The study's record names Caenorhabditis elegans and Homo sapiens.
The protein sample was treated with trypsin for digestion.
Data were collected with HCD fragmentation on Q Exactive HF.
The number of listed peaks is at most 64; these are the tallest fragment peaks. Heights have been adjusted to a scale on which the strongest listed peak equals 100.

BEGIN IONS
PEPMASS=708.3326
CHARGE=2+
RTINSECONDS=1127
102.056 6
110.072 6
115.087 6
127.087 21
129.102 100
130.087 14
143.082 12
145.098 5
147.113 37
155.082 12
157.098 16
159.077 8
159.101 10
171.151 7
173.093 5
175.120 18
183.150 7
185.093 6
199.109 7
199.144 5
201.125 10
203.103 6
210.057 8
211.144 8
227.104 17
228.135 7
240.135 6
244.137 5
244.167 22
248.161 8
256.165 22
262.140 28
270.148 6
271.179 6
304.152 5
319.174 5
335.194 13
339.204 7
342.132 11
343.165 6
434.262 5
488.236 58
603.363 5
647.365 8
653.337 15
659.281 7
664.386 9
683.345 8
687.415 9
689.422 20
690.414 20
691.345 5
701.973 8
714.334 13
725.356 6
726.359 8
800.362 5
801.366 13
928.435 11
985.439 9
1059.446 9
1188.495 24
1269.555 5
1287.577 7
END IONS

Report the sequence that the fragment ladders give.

The neutral mass calculated from the precursor m/z 708.3326 and charge 2+ is 1414.651 Da.

The y series is read from the C-terminus and starts from water plus a proton (19.018):
y1 147.113: +128.095 = K
y2 262.140: +115.027 = D
y4 488.236: +226.096 = tentatively E + P, order unknown
y6 714.334: +226.098 = tentatively E + P, order unknown
y7 801.366: +87.032 = S
y9 1059.446: +258.080 = tentatively E + E
y10 1188.495: +129.049 = E
y11 1287.577: +99.082 = V
Remaining mass between the last y ion and MH+: 128.08 = K

In the b series, reading runs from the N-terminus and begins at a proton (1.007):
b? 928.435: +927.428 = residues not identified by this step
b? 1269.555: +341.120 = residues not identified by this step
End of the b ladder to MH+ - H2O: 128.09 = K

Partial sequence: KVE<258.080>S<226.098><226.096>DK.

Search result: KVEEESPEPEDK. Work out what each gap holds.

- EE: calculated 258.085, observed 258.080
- PE: calculated 226.095, observed 226.098
- PE: calculated 226.095, observed 226.096
Peptide mass: 1414.646 Da (calculated).

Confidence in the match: 99%
Peak labels:
102.056  immonium E
129.102  y1-H2O
130.087  y1-NH3
147.113  y1
211.144  b2-NH3
262.140  y2
339.204  b3-H2O
342.132  int(PED)
488.236  y4
714.334  y6
801.366  y7
928.435  b8
1059.446  y9
1188.495  y10
1269.555  b11
1287.577  y11